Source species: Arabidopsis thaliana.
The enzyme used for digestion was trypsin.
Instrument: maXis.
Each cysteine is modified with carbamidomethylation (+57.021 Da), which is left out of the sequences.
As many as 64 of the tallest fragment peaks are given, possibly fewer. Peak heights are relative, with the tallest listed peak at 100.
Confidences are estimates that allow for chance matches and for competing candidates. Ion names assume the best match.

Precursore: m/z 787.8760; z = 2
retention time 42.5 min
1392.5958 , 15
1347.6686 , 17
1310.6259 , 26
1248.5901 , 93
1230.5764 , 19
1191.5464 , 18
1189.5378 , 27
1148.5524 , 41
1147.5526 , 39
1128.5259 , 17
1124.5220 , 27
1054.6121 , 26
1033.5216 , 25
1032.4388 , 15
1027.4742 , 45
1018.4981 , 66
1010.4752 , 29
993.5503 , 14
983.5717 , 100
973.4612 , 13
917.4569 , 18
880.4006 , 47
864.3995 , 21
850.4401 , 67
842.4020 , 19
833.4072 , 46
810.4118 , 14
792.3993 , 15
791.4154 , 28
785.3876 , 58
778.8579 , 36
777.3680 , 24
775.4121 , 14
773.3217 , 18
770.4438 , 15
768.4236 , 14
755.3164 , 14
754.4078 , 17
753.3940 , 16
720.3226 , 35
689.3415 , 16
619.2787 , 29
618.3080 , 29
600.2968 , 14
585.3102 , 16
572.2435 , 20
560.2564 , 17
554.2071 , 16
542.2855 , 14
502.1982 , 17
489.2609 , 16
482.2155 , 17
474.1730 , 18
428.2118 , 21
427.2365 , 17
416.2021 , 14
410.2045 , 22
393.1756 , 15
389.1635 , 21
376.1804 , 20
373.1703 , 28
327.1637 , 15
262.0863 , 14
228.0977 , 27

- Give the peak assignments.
  y6 833.4072; y5 720.3226; y4 619.2787; y10 1310.6259; y8 1033.5216; y3 482.2155

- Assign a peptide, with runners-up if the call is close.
  YTYNSLLTHFCR (near certain)

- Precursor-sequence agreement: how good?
  Theory gives m/z 787.8747; the error is then +1.7 ppm.

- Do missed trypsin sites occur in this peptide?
  Zero.